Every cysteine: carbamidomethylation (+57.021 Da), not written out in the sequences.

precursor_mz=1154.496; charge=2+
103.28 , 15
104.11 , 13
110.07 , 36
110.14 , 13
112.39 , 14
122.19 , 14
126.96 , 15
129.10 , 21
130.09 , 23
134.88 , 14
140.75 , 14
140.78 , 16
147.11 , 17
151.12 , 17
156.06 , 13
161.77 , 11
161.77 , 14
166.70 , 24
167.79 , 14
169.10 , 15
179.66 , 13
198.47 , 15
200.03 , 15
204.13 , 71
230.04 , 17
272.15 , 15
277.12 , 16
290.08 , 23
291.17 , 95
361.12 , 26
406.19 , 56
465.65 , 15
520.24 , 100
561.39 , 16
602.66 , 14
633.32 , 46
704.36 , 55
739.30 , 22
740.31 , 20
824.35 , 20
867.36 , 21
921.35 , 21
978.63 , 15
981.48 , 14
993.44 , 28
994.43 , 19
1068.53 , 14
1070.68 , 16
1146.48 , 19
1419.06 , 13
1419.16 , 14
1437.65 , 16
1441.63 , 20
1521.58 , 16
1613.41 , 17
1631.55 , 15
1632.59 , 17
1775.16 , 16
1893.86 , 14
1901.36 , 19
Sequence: [+43.0058]-VNTEDHQGEYVCEALNDSGK, probability 99%
Modifications: carbamylation on the N-terminus
Monoisotopic mass: 2306.9710 Da
Share of listed intensity explained: 47%
Bond coverage: 9 of 19
Precursor neutral mass: 2306.977 Da
Stretches of unproven order: V1-H6, G8-E13
Explained peaks: 147.11 y1; 204.13 y2; 291.17 y3; 406.19 y4; 520.24 y5; 633.32 y6; 704.36 y7; 1441.63 y13; 739.30 b6; 867.36 b7; 129.10 y1-H2O; 130.09 y1-NH3; 290.08 int. CE; 361.12 int. CEA; 110.07 Imm-H

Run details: The sample was sourced from Homo sapiens. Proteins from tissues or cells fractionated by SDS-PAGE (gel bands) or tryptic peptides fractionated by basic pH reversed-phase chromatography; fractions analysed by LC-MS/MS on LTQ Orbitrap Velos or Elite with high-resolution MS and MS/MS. The sample: clinical group: histologically normal; time: adult; material: heart; extract: basic reversed-phase peptide fractionation; method: basic reversed-phase fractionation, LTQ Orbitrap Velos; fraction: 04. Protein digestion was performed with trypsin. Precursor fragmentation: HCD.